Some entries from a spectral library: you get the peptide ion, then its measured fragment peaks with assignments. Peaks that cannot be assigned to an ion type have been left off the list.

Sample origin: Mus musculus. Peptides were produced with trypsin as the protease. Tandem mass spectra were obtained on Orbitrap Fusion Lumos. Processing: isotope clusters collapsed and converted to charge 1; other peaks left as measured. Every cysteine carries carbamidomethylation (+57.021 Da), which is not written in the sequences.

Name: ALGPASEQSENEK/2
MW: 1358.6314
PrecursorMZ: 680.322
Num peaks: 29
127.0864 16 int. GP-CO
129.1019 10 y1-H2O
141.1022 7 int. PA-CO
147.1124 5 y1
155.0813 28 int. GP
157.1335 35 a2
169.0972 10 int. PA
185.1282 22 b2
226.1189 16 int. GPA
242.1484 7 b3
256.1284 6 int. PAS
258.1465 6 y2-H2O
313.1504 7 int. GPAS
373.1734 7 y3-NH3
385.1695 5 int. PASE
390.2007 12 y3
550.7427 15 y10-H2O++
606.2725 34 y5
717.3017 6 y6-NH3
734.3328 30 y6
845.3638 7 y7-H2O
863.3728 33 y7
932.4005 10 y8-H2O
950.4065 99 y8
1021.4447 58 y9
1118.4985 91 y10
1157.5096 19 y11-H2O
1158.4943 6 y11-NH3
1175.5178 100 y11
Certainty: very high, 99%

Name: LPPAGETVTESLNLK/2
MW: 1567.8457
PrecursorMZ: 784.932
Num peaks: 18
147.1119 12 y1
183.1482 16 a2
211.1433 10 b2
242.1859 3 y2-H2O
260.1959 18 y2
266.1494 2 int. PPA
357.2134 3 y3-NH3
374.2392 4 y3
574.3573 5 y5
719.3878 4 y14-H2O++
804.4468 9 y7
1004.5593 6 y9
1064.5325 3 b11-H2O
1190.6270 14 y11
1261.6658 7 y12
1340.7029 5 y13-H2O
1358.7186 81 y13
1455.7712 100 y14
Certainty: very high, 99%

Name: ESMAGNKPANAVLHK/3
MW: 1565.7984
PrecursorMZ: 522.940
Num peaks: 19
147.1127 21 y1
189.0871 10 a2
199.0712 12 b2-H2O
217.0815 13 b2
266.1617 12 y2-H2O
283.1407 16 int. PAN
284.1719 19 y2
330.1122 31 b3-H2O
354.1781 12 int. PANA
397.2562 13 y3
425.2516 8 y8++
453.2469 7 int. PANAV
566.3281 9 int. PANAVL
567.3638 7 y5
752.4421 8 y7
849.4947 100 y8
1148.6576 24 y11
1219.6945 46 y12
1350.7343 12 y13
Certainty: very high, 99%